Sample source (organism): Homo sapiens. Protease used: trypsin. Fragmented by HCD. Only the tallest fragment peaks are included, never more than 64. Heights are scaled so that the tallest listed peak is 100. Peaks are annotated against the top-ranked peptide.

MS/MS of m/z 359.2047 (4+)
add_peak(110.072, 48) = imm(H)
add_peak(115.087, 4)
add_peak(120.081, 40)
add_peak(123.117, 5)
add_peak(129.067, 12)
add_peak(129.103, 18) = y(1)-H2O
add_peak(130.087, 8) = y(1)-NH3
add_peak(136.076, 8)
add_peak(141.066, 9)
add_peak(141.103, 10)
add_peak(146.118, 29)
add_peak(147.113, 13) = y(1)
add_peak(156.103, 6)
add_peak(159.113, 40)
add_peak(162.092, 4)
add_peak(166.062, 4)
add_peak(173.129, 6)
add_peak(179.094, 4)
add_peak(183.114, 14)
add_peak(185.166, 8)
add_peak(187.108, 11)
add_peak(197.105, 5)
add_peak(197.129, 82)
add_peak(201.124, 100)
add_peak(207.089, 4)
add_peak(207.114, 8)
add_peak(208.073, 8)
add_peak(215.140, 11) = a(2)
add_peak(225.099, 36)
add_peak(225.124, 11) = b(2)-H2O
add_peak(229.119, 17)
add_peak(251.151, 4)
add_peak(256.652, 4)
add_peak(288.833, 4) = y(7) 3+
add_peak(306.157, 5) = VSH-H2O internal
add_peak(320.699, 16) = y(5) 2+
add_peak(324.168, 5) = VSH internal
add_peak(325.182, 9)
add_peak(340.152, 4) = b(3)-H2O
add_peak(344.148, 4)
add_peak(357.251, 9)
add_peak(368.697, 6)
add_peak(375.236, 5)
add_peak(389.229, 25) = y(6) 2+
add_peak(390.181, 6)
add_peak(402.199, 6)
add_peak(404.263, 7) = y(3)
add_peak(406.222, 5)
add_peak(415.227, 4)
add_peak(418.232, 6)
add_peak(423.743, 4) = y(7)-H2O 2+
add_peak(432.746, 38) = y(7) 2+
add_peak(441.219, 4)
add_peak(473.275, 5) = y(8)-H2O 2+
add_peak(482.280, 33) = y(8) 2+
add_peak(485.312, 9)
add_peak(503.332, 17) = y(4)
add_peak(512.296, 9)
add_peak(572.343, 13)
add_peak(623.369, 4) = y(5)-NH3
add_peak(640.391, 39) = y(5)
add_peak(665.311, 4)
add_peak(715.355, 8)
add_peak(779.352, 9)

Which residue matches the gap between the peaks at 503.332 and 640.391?
The gap amounts to 137.059; the matching residue is histidine (H) at residue mass 137.059.

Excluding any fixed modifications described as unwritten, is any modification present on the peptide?
None.

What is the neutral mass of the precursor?
That works out to 1432.790 Da: (m/z − 1.00728) × 4.

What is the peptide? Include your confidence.
ELDLVSHHVRTK
Conf.: 99%

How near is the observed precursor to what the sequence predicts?
m/z calculated: 359.2019. Resulting error: +7.7 ppm.

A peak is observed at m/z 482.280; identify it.
The identity of the m/z 482.280 peak is y(8) 2+: the last 8 residues (VSHHVRTK), charge 2+.

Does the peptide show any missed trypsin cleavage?
Yes: after R10 (1 in all).

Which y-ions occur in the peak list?
y1, y3, y4, y5, y6, y7 and y8.